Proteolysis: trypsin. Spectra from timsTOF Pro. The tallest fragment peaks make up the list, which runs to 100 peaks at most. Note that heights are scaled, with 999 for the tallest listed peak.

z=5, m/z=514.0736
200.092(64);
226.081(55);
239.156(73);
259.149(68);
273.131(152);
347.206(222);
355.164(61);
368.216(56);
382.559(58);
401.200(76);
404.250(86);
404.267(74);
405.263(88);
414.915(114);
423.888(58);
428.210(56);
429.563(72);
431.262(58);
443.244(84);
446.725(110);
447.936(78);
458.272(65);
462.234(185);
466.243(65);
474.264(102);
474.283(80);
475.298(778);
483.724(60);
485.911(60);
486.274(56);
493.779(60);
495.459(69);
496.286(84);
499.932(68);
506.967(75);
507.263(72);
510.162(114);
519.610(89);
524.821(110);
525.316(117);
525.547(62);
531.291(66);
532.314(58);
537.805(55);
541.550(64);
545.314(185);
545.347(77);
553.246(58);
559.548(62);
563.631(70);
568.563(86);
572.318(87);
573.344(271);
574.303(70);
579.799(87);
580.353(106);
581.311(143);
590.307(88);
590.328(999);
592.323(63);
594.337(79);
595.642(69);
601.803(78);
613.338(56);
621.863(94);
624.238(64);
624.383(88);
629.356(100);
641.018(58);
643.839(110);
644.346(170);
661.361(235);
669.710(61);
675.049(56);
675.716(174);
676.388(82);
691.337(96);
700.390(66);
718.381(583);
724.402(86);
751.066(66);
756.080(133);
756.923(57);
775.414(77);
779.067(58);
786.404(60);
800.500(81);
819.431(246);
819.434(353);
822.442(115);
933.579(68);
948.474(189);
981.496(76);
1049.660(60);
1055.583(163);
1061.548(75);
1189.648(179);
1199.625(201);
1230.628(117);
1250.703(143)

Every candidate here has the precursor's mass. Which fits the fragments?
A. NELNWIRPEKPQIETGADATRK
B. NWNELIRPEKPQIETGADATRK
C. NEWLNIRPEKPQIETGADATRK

Answer: B (NWNELIRPEKPQIETGADATRK).

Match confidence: very high
Peak assignments:
y5	590.328
y4	475.298
y7	718.381
y8	819.431
y6	661.361
y9	948.474
y6-NH3	644.346
a2	273.131
y20³⁺	756.080
y12²⁺	643.839
y5-H2O	572.318
internal IRPE	496.286
internal IETG	401.200
y10	1061.548
y3	404.267
y12³⁺	429.563
y10²⁺	531.291
y4-NH3	458.272
y18³⁺	675.049